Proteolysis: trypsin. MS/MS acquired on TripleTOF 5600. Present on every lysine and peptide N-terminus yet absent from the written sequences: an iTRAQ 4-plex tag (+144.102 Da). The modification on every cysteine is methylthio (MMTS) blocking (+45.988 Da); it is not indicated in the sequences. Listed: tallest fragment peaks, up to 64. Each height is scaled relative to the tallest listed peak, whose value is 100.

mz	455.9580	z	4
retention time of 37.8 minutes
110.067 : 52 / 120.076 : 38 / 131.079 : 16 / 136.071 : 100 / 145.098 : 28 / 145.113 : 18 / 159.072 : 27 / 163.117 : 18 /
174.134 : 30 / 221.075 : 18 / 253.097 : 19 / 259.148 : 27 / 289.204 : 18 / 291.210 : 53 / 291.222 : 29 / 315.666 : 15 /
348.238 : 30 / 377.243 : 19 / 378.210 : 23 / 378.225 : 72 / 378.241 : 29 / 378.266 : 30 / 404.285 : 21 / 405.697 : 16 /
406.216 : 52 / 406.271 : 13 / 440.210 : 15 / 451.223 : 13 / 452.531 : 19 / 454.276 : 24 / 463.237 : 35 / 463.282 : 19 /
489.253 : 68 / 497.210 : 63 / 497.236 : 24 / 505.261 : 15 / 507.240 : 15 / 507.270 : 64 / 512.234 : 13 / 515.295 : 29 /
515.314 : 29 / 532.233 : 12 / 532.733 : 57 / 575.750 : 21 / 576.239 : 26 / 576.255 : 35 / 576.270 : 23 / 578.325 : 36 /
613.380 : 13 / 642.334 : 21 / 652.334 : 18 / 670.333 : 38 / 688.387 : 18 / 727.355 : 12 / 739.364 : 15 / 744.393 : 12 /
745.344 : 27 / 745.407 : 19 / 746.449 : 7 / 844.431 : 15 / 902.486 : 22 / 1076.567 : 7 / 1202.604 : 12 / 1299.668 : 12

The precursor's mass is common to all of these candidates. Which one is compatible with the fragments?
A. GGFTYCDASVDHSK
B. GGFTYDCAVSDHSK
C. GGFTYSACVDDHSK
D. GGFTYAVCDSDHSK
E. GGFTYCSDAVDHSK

Candidate C. Matches among the b and y ions: 9 for A, 9 for B, 12 for C, 9 for D and 9 for E.

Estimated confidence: secure
Annotation: 378.225 a3, 489.253 b4-H2O, 507.270 b4, 497.210 y7++, 532.733 y8++, 291.210 y1, 406.216 b3, 670.333 b5, 576.255 y9++, 174.134 a1, 378.241 y2, 515.314 y3, 259.148 b2, 745.344 y5, 642.334 a5, 652.334 b5-H2O, 739.364 b6-H2O, 315.666 y4++, 844.431 y6, 727.355 y5-H2O